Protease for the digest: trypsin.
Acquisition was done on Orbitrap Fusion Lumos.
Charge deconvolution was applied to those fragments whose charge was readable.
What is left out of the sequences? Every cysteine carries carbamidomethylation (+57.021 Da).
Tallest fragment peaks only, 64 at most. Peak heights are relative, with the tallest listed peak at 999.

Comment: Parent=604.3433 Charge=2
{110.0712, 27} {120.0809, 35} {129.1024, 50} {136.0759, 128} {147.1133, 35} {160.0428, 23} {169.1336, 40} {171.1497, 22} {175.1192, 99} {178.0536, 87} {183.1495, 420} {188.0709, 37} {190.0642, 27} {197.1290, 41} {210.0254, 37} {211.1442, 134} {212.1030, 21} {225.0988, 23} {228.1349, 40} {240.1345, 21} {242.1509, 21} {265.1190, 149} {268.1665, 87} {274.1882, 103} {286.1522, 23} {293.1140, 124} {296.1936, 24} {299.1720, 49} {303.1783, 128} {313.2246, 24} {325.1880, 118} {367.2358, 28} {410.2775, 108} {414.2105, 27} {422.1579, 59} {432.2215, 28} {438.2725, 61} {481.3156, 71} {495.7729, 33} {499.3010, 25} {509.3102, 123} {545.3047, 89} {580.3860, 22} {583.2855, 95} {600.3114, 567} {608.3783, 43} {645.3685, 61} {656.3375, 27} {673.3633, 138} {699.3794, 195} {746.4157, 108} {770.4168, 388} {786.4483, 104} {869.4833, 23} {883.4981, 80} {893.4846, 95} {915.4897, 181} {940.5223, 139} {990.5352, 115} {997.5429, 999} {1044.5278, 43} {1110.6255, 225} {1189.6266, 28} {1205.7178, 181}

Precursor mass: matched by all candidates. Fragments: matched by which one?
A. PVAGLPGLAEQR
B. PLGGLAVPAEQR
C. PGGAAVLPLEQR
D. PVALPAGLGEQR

Option B, PLGGLAVPAEQR.

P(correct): 99%
Labelled peaks:
| m/z | ion |
|---|---|
| 169.13 | int. VP-CO |
| 175.12 | y1 |
| 183.15 | a2 |
| 197.13 | int. VP |
| 211.14 | b2 |
| 228.13 | int. LGG |
| 242.15 | int. GLA |
| 268.17 | b3 |
| 286.15 | y2-NH3 |
| 299.17 | int. GGLA |
| 303.18 | y2 |
| 325.19 | b4 |
| 410.28 | a5 |
| 414.21 | y3-H2O |
| 432.22 | y3 |
| 438.27 | b5 |
| 481.32 | a6 |
| 509.31 | b6 |
| 580.39 | a7 |
| 583.29 | y5-NH3 |
| 600.31 | y5 |
| 608.38 | b7 |
| 699.38 | y6 |
| 770.42 | y7 |
| 883.50 | y8 |
| 940.52 | y9 |
| 997.54 | y10 |
| 1110.63 | y11 |